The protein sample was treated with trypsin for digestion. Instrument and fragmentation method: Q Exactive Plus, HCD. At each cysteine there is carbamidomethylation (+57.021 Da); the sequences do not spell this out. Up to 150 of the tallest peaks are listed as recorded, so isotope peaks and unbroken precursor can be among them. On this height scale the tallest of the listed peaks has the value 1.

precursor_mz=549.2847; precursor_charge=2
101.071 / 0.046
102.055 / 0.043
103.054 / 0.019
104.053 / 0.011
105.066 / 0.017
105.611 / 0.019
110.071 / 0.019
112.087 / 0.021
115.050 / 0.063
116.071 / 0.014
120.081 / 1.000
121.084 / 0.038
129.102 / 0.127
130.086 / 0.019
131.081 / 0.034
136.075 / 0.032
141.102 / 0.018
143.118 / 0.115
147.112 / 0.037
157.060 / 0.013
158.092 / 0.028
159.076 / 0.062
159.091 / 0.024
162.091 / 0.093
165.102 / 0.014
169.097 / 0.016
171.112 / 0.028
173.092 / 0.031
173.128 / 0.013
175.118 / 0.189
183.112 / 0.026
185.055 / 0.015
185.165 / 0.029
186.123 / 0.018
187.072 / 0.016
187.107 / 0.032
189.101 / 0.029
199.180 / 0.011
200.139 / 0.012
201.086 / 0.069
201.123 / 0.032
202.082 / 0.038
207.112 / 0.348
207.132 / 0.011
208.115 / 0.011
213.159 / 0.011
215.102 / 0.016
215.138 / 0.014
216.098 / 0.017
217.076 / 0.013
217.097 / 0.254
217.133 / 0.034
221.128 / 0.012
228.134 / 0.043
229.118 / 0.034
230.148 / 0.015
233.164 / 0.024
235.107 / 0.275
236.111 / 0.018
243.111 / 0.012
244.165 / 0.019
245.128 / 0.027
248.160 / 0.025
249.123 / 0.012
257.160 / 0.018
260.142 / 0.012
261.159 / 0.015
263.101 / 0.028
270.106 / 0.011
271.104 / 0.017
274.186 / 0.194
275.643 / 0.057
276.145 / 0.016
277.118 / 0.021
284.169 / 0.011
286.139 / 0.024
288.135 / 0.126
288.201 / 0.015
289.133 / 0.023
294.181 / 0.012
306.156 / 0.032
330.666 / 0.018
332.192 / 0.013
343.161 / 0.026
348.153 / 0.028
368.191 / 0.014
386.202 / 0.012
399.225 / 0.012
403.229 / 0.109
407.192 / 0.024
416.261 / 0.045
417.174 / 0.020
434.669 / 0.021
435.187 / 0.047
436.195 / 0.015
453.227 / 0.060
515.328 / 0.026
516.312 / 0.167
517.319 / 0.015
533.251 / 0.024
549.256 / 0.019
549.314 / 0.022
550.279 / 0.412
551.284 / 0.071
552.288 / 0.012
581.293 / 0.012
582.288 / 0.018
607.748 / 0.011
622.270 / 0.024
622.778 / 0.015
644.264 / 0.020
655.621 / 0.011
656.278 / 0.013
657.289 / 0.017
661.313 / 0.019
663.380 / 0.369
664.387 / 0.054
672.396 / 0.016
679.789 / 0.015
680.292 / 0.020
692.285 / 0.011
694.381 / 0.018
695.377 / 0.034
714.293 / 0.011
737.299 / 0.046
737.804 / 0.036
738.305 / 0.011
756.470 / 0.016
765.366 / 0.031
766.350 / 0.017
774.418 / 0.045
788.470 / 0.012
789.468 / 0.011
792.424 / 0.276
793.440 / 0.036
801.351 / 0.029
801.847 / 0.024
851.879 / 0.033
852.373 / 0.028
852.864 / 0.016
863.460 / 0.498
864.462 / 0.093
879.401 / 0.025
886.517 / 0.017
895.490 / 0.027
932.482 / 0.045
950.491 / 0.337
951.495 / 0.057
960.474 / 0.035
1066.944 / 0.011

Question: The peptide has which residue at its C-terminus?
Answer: Arginine, symbol R.

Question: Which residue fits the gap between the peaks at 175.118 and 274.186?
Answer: The residue matching the gap of 99.068 is valine (V), residue mass 99.068.

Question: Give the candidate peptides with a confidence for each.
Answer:
1. FSAEFIEVR (secure, 99%)

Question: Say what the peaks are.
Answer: 102.055 is imm E | 112.087 is imm R-NH3 | 120.081 is imm F | 121.084 is imm F iso1 | 131.081 is internal-SA-CO | 158.092 is y1-NH3 | 159.076 is internal-SA | 173.092 is internal-AE-CO | 175.118 is y1 | 201.086 is internal-AE | 201.123 is internal-EV-CO | 207.112 is a2 | 208.115 is a2 iso1 | 217.097 is b2-H2O | 229.118 is internal-EV | 233.164 is internal-FI-CO | 235.107 is b2 | 236.111 is b2 iso1 | 249.123 is internal-EF-CO | 257.160 is y2-NH3 | 261.159 is internal-FI | 274.186 is y2 | 277.118 is internal-EF | 288.135 is b3-H2O | 332.192 is y5++ | 348.153 is internal-AEF | 386.202 is y3-NH3 | 403.229 is y3 | 407.192 is a4 | 417.174 is b4-H2O | 435.187 is b4 | 516.312 is y4 | 517.319 is y4 iso1 | 663.380 is y5 | 664.387 is y5 iso1 | 774.418 is y6-H2O | 792.424 is y6 | 863.460 is y7 | 864.462 is y7 iso1 | 932.482 is y8-H2O | 950.491 is y8 | 951.495 is y8 iso1

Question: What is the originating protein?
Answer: PX domain-containing protein (AXG93_2145s1210, A0A176W022), residues 108 to 116 (other genes whose proteins hold it: 1).

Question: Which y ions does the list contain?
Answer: y1, y2, y3, y4, y5, y6, y7 and y8.

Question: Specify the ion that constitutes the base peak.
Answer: m/z 120.081 is imm F: the immonium ion of phenylalanine.

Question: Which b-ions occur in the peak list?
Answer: b2 and b4.